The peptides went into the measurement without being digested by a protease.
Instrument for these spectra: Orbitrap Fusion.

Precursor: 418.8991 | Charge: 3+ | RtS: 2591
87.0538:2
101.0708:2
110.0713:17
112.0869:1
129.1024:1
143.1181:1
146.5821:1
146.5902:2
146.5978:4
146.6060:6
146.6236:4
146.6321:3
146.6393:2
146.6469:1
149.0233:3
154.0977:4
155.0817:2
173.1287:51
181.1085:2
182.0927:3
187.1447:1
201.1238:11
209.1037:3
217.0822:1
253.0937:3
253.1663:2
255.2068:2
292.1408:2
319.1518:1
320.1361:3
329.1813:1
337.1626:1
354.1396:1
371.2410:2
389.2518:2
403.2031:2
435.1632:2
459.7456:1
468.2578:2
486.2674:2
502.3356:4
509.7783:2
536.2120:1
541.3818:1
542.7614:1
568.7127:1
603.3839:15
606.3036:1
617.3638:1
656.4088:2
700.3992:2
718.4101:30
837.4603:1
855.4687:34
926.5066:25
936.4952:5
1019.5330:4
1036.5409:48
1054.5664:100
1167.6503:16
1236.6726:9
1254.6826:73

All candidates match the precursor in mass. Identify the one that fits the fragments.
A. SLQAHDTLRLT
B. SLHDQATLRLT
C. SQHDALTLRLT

Select A (SLQAHDTLRLT). How many b and y ions match? 10 for A, 6 for B and 4 for C.

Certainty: 0.99
Peaks accounted for:
- 389.25: y(3)+
- 502.34: y(4)+
- 603.38: y(5)+
- 718.41: y(6)+
- 855.47: y(7)+
- 926.51: y(8)+
- 1054.57: y(9)+
- 1167.65: y(10)+
- 201.12: b(2)+
- 329.18: b(3)+
- 371.24: y(3)-H2O+
- 700.40: y(6)-H2O+
- 837.46: y(7)-H2O+
- 173.13: a(2)+
- 1254.68: precursor+
- 181.11: int(AH-CO)
- 209.10: int(AH)
- 217.08: int(DT)
- 253.09: int(HD)
- 337.16: int(QAH)
- 354.14: int(HDT)
- 486.27: int(DTLR)
- 101.07: Q immonium
- 110.07: H immonium
- 112.09: R-NH3 immonium